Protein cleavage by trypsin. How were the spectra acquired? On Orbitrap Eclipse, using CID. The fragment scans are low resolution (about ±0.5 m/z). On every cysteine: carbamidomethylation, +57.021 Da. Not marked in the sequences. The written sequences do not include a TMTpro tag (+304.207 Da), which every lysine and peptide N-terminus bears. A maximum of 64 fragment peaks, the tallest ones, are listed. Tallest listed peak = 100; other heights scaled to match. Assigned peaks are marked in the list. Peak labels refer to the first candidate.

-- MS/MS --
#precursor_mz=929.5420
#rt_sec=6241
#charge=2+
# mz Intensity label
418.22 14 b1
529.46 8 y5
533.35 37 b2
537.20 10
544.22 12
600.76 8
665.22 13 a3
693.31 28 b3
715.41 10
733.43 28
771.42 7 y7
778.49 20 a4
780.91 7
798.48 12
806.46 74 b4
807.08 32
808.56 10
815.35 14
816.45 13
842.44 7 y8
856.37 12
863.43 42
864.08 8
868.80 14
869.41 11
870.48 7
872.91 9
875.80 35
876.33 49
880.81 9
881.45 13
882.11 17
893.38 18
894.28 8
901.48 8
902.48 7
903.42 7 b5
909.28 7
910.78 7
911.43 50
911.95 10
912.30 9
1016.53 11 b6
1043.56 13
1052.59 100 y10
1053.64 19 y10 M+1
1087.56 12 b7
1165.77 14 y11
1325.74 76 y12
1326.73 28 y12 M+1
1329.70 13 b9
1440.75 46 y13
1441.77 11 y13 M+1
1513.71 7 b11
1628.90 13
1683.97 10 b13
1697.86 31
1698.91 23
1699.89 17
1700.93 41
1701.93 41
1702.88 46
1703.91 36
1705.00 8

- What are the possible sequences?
  LDCIPLALELAAVR, 99%

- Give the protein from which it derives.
  Adenylyl cyclase class-3 (KY5_3165c, A0A291Q9N2), residues 202 to 215.

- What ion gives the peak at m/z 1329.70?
  At m/z 1329.70: b9, corresponding to the first 9 residues (LDCIPLALE), charge 1+.